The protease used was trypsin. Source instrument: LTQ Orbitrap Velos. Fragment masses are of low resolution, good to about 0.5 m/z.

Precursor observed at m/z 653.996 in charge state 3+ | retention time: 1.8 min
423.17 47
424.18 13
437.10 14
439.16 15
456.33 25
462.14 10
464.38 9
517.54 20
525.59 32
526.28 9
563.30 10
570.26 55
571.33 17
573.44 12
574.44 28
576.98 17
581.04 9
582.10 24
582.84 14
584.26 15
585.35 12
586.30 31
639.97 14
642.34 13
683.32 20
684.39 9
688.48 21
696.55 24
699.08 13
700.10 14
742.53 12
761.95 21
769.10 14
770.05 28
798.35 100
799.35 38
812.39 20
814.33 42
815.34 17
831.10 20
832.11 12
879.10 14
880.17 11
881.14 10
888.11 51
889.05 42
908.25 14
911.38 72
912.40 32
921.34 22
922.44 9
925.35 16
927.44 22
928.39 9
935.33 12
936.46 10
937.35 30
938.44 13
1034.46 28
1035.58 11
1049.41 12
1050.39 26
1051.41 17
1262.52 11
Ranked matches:
- ALDYTTE(me)QILDLFFEK (confidence 70%)
- ALD(me)YTTEQILDLFFEK (confidence 10%)
Localization is not certain.
Measured neutral mass: 1958.966 Da
Peak annotations (best match):
423.17 47 y3
424.18 13 y3 13C
437.10 14 ?
439.16 15 ?
456.33 25 y7 2+
462.14 10 ?
464.38 9 ?
517.54 20 ?
525.59 32 b9 2+
526.28 9 ?
563.30 10 ?
570.26 55 y4
571.33 17 y4 13C
573.44 12 ?
574.44 28 ?
576.98 17 y9 2+
581.04 9 ?
582.10 24 ?
582.84 14 ?
584.26 15 ?
585.35 12 ?
586.30 31 ?
639.97 14 ?
642.34 13 ?
683.32 20 y5
684.39 9 y5 13C
688.48 21 ?
696.55 24 ?
699.08 13 y11 2+
700.10 14 ?
742.53 12 ?
761.95 21 ?
769.10 14 ?
770.05 28 ?
798.35 100 y6
799.35 38 y6 13C
812.39 20 ?
814.33 42 ?
815.34 17 ?
831.10 20 y13 2+
832.11 12 ?
879.10 14 ?
880.17 11 ?
881.14 10 ?
888.11 51 y14 2+
889.05 42 ?
908.25 14 ?
911.38 72 y7
912.40 32 y7 13C
921.34 22 ?
922.44 9 ?
925.35 16 ?
927.44 22 ?
928.39 9 ?
935.33 12 ?
936.46 10 ?
937.35 30 ?
938.44 13 ?
1034.46 28 ?
1035.58 11 ?
1049.41 12 b9
1050.39 26 ?
1051.41 17 ?
1262.52 11 ?